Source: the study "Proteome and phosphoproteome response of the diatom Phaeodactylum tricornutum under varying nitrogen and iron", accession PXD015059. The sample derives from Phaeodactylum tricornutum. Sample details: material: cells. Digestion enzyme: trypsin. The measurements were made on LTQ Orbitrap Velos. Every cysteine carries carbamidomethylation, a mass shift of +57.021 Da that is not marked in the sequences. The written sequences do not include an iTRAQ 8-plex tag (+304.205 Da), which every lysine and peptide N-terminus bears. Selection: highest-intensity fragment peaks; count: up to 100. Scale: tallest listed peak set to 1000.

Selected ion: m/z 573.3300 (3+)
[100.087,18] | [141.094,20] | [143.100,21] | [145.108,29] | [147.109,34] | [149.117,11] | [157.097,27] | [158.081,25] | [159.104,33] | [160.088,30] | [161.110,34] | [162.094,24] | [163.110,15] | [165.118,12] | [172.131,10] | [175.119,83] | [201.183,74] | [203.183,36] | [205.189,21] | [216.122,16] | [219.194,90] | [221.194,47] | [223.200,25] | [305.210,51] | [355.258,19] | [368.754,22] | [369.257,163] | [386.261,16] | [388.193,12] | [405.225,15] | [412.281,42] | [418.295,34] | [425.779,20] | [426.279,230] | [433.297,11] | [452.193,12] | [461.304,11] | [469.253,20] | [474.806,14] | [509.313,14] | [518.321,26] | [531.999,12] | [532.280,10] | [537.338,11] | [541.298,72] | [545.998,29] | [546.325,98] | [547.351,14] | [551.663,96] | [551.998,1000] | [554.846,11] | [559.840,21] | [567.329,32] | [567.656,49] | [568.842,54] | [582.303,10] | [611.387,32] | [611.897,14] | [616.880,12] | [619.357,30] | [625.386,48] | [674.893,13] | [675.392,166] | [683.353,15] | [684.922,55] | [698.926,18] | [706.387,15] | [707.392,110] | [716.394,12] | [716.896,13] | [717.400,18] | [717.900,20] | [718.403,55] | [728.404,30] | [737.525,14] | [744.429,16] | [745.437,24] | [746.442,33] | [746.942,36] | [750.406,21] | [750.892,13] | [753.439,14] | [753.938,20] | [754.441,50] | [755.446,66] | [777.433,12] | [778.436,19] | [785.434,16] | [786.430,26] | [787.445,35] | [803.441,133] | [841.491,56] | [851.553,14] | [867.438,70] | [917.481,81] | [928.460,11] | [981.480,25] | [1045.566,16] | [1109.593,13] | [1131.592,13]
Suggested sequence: KNPSTIFM(ox)R 0.99
Modified residues: oxidation on M8
Theoretical neutral mass: 1716.9806 Da
Intensity explained: 50%
Backbone bonds with an ion: 8 of 8
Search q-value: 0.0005
Protein match: Uncharacterized protein (PHATRDRAFT_48961, B7G911)
Location: 98-106
Annotated peaks:
  175.119 y1 +R
  582.303 y4 +IFM(ox)
  683.353 y5 +T
  867.438 y7 +PS
  981.480 y8 +N
  369.257 b1++ +K
  851.553 b2 +N
  426.279 b2++
  474.806 b3++ +P
  518.321 b4++ +S
  568.842 b5++ +T
  625.386 b6++ +I
  698.926 b7++ +F
  405.225 y3-CH4SO
  452.193 y3-NH3
  619.357 y5-CH4SO
  706.387 y6-CH4SO
  803.441 y7-CH4SO
  917.481 y8-CH4SO
  509.313 b4-H2O++
  559.840 b5-H2O++
  616.880 b6-NH3++
  551.998 prec-CH4SO+++
  567.329 prec-H2O+++
  567.656 prec-NH3+++
  305.210 intact tag